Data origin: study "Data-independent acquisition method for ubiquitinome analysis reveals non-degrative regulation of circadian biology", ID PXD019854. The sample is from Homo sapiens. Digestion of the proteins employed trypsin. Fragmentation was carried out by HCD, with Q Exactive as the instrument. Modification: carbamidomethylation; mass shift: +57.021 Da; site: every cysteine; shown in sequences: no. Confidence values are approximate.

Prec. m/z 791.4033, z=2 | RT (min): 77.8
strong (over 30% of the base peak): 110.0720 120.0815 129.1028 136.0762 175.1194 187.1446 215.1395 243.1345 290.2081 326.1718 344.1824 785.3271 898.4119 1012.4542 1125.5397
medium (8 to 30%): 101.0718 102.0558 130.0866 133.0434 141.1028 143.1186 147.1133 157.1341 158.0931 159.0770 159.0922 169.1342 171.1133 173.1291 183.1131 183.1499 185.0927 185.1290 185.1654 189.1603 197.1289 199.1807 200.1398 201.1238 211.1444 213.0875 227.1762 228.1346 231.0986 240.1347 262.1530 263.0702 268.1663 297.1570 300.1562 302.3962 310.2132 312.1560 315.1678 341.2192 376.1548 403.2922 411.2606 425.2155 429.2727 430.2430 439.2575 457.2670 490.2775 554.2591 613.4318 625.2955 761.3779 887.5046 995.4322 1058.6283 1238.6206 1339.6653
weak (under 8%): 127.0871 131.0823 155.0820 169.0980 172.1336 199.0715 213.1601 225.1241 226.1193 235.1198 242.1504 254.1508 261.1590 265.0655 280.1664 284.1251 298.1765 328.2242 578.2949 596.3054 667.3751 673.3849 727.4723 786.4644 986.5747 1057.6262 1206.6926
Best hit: LETILNLCAEYSR
Certainty: 99%
PTMs: only the fixed ones
Formula: C68H112N18O23S
Calculated monoisotopic mass: 1580.7868 Da
Share of listed intensity explained: 54%
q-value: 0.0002
Protein: Pleckstrin homology-like domain family B member 1 (PHLDB1, Q86UU1)
Residues: 614-626
Organism: Homo sapiens
Residues the ladder does not order: L1-E2
Explained peaks: 102.0558 = immonium E, 133.0434 = immonium C(cam), 136.0762 = immonium Y, 158.0931 = y1-NH3, 175.1194 = y1, 199.1807 = int(IL-CO), 200.1398 = int(LN-CO), 213.0875 = int(ET-H2O), 215.1395 = a2, 225.1241 = b2-H2O, 227.1762 = int(IL), 228.1346 = int(LN), 231.0986 = int(ET), 243.1345 = b2, 262.1530 = y2, 310.2132 = int(TIL-H2O), 326.1718 = b3-H2O, 328.2242 = int(TIL), 341.2192 = int(ILN), 344.1824 = b3, 425.2155 = y3, 429.2727 = a4, 439.2575 = b4-H2O, 457.2670 = b4, 554.2591 = y4, 625.2955 = y5, 785.3271 = y6, 898.4119 = y7, 995.4322 = y8-NH3, 1012.4542 = y8, 1125.5397 = y9, 1238.6206 = y10, 1339.6653 = y11